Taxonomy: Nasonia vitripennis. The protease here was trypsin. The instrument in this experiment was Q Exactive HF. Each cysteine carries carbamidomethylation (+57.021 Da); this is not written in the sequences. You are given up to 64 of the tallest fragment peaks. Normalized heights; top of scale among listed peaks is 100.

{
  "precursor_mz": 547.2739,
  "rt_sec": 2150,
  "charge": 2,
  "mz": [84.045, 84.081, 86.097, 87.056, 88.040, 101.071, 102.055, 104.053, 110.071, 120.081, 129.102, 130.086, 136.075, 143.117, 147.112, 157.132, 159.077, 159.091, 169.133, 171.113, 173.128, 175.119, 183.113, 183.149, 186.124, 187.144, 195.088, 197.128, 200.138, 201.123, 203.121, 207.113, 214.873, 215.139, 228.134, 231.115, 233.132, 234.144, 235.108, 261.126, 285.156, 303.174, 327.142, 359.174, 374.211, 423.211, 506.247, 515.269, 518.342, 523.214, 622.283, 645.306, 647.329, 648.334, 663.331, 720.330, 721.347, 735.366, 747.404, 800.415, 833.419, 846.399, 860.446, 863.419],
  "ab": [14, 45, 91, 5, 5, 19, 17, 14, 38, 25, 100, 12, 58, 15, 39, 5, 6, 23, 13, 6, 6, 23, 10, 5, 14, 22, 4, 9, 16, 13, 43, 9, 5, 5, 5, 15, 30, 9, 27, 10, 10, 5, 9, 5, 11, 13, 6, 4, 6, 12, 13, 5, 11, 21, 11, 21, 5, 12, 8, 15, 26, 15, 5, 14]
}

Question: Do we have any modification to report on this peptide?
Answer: Yes, specifically oxidation on M1.

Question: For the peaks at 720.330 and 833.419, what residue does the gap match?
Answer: That is a gap of 113.089, so it matches leucine or isoleucine (L/I) (residue mass 113.084).

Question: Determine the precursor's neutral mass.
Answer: 1092.533 Da, the result of (m/z minus 1.00728) times 2.

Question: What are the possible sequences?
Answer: M[Oxidation]LLVDTEEK
Confidence: 0.95

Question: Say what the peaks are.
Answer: y1 = 147.112, y4 = 506.247, y6 = 720.330, y7 = 833.419, b2 = 261.126, b3 = 374.211, y1-H2O = 129.102, y1-NH3 = 130.086, b2-CH4SO = 197.128, a2 = 233.132, immonium E-H2O = 84.045, immonium K-NH3 = 84.081, immonium L/I = 86.097, immonium D = 88.040, immonium E = 102.055, immonium M = 104.053